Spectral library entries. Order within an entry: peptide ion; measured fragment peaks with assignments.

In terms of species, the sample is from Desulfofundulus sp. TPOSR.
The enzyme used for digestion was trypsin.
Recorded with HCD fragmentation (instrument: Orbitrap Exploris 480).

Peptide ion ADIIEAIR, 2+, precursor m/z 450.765
[102.056,2] = immonium E
[115.087,3]
[120.082,6]
[129.067,1]
[129.103,5]
[132.103,3]
[141.067,9]
[141.103,2]
[157.134,1]
[158.094,2] = y(1)-NH3+
[159.077,10] = a(2)+
[159.092,1]
[166.089,2]
[175.073,3]
[175.120,15] = y(1)+
[185.165,2]
[187.072,13] = b(2)+
[199.181,13] = int. II-CO
[199.202,1]
[201.125,6] = int. DI-CO
[203.067,2]
[222.849,1]
[227.177,5] = int. II
[229.120,3] = int. DI
[243.135,2] = int. IE
[254.153,4]
[255.146,2]
[271.180,3] = y(2)-NH3+
[272.166,3]
[273.174,1]
[288.207,3] = y(2)+
[300.157,16] = b(3)+
[301.194,2]
[314.174,2] = int. IEA
[342.216,3] = y(3)-NH3+
[359.242,19] = y(3)+
[359.434,1]
[367.237,3]
[412.257,2]
[435.235,2]
[436.242,4]
[452.639,1]
[459.670,3]
[470.276,6] = y(4)-H2O+
[471.263,3] = y(4)-NH3+
[488.215,1]
[488.285,88] = y(4)+
[511.374,2]
[533.956,2]
[544.748,1]
[582.312,4]
[583.307,11]
[584.314,14]
[590.844,3]
[601.370,100] = y(5)+
[618.851,2]
[620.297,3]
[626.363,8]
[632.317,3]
[696.399,2]
[697.399,3]
[714.457,27] = y(6)+
[733.387,1]
[829.484,10] = y(7)+
Conf.: firm, 99%

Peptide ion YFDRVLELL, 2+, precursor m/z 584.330
[132.103,29] = y(1)+
[136.077,38] = immonium Y
[245.188,9] = y(2)+
[264.457,7]
[283.147,10] = a(2)+
[504.780,7]
[588.824,7]
[653.700,8]
[786.411,12]
[794.422,16] = b(6)+
[857.508,11] = y(7)+
[895.473,13] = a(7)+
[923.469,100] = b(7)+
[982.520,12]
[1004.576,8] = y(8)+
[1036.553,30] = b(8)+
Conf.: firm, 99%

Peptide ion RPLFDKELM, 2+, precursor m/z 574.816
[101.072,5]
[102.056,7] = immonium E
[104.053,6] = immonium M
[120.082,8] = immonium F
[129.103,18]
[136.076,5]
[150.059,12] = y(1)+
[157.110,5]
[169.135,9]
[175.120,4]
[199.110,7]
[215.141,7]
[217.119,100]
[230.079,4]
[232.141,7]
[235.109,25]
[240.135,4]
[243.137,4]
[258.147,5]
[263.104,8]
[263.144,15] = y(2)+
[330.204,4]
[334.143,5]
[345.227,4]
[367.247,3] = b(3)+
[429.747,8]
[434.740,34] = b(7)-H2O++
[435.250,11]
[443.745,29] = b(7)++
[463.189,6]
[470.299,12]
[477.780,5]
[486.289,25]
[491.778,5] = b(8)-NH3++
[500.288,37] = b(8)++
[509.293,5]
[514.315,7] = b(4)+
[527.808,3]
[529.299,3]
[557.293,4]
[565.807,6] = p-H2O++
[599.341,5]
[629.343,29] = b(5)+
[646.367,16]
[660.342,4]
[670.375,10]
[702.304,6]
[720.323,15]
[750.311,4]
[757.439,22] = b(6)+
[774.392,6]
[775.391,8]
[807.411,9]
[819.389,22]
[833.414,4]
[858.486,8] = a(7)+
[868.465,4] = b(7)-H2O+
[869.437,5]
[886.482,37] = b(7)+
[897.385,8]
[902.463,6]
[903.458,19]
[932.479,17]
[1034.499,6]
Conf.: firm, 99%

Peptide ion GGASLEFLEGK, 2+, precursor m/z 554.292
[101.072,4] = int. GA-CO
[102.056,5] = immonium E
[115.051,18] = b(2)+
[120.082,7] = immonium F
[129.067,4] = int. GA
[129.103,17] = y(1)-H2O+
[131.082,4] = int. AS-CO
[141.067,27] = int. AS-H2O
[147.114,6] = y(1)+
[159.077,9] = int. AS
[173.129,22] = int. SL-CO
[183.114,4] = int. SL-H2O
[186.088,28] = b(3)+
[186.125,5] = y(2)-H2O+
[187.109,3] = y(2)-NH3+
[201.124,13] = int. SL
[204.135,43] = y(2)+
[215.141,6] = int. LE-CO
[228.099,8]
[243.136,11] = int. LE
[245.125,7] = a(4)+
[252.136,3]
[254.151,8]
[255.110,18] = b(4)-H2O+
[261.161,4] = int. FL
[273.121,17] = b(4)+
[277.119,7] = int. EF
[297.158,8]
[312.156,3] = int. SLE-H2O
[315.168,21] = y(3)-H2O+
[323.174,5]
[330.169,5] = int. SLE
[333.179,31] = y(3)+
[340.199,11]
[345.229,3]
[358.211,8] = a(5)+
[368.193,7] = b(5)-H2O+
[386.206,4] = b(5)+
[390.205,13] = int. LEF
[416.266,5]
[418.234,3] = y(7)++
[441.258,4]
[442.282,3]
[446.262,24] = y(4)+
[459.226,3]
[477.236,5] = int. SLEF
[488.262,4] = y(9)-H2O++
[516.773,3] = y(10)-H2O++
[519.249,5] = int. EFLE
[520.759,3]
[545.289,5] = p-H2O++
[593.332,57] = y(5)+
[704.364,17] = y(6)-H2O+
[710.923,4]
[715.411,4]
[722.375,100] = y(6)+
[835.461,51] = y(7)+
[849.456,3]
[866.425,3]
[867.455,3]
[904.481,6] = y(8)-H2O+
[922.493,58] = y(8)+
[932.483,3]
[993.528,6] = y(9)+
Conf.: firm, 99%

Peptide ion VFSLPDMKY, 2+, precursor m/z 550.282
[102.056,10]
[104.054,8] = immonium M
[110.072,24]
[120.081,98] = immonium F
[129.103,51]
[130.051,9]
[136.077,13] = immonium Y
[143.118,6]
[147.077,13]
[173.130,8]
[175.121,7]
[182.083,8] = y(1)+
[185.166,57]
[187.109,18]
[213.089,20] = int. PD
[213.161,12]
[218.116,10]
[219.150,75] = a(2)+
[229.158,8]
[235.108,10] = int. FS
[247.145,39] = b(2)+
[251.152,8]
[260.144,14] = int. MK
[310.178,24] = y(2)+
[316.168,29] = b(3)-H2O+
[327.151,8] = y(5)++
[334.178,21] = b(3)+
[344.128,31] = int. PDM
[401.255,7]
[409.224,18]
[413.205,7] = int. SLPD
[437.219,36]
[441.217,13] = y(3)+
[472.228,37]
[514.232,11]
[522.304,24]
[653.298,90] = y(5)+
[766.393,7] = y(6)+
[830.496,7]
[838.540,17]
[853.414,46] = y(7)+
[854.427,12]
[869.496,8]
[881.567,11]
[885.514,29]
[886.522,100]
[985.590,11]
[1000.480,12] = y(8)+
[1001.605,9]
Conf.: firm, 99%